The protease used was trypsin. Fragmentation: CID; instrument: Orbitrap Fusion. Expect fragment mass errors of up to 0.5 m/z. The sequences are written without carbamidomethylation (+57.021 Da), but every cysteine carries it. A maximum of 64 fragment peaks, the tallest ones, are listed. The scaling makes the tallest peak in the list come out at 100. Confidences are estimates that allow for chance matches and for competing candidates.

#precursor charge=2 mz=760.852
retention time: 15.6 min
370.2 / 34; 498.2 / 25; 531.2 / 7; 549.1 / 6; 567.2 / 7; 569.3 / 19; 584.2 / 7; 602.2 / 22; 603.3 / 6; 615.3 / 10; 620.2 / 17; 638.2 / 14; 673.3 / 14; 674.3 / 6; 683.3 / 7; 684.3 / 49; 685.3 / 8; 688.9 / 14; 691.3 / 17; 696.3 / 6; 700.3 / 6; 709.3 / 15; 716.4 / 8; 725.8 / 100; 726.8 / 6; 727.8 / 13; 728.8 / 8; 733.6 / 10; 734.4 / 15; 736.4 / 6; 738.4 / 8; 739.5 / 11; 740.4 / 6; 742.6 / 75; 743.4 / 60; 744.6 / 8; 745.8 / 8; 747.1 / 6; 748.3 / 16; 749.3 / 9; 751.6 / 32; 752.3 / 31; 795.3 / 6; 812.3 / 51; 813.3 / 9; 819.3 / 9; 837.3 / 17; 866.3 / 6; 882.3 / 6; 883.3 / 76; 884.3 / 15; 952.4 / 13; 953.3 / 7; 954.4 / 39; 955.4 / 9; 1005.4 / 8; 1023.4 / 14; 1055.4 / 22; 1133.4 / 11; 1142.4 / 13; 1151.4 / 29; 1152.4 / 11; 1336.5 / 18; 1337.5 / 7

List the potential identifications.
GSFSSTAAQDAQGQR(+10) (very strong)

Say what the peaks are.
ion	m/z
y3	370.2
y4	498.2
b6-18	549.1
b6	567.2
y5	569.3
y12^2	615.3
b7-18	620.2
b7	638.2
y6	684.3
y6 13C	685.3
y13^2	688.9
b8-18	691.3
b8	709.3
precursor-18^2	751.6
y7-17	795.3
y7	812.3
y7 13C	813.3
b9-18	819.3
b9	837.3
y8-17	866.3
y8	883.3
y8 13C	884.3
b10	952.4
b10 13C	953.3
y9	954.4
y9 13C	955.4
b11-18	1005.4
b11	1023.4
y10	1055.4
b12-18	1133.4
y11	1142.4
b12	1151.4
b12 13C	1152.4
b14	1336.5
b14 13C	1337.5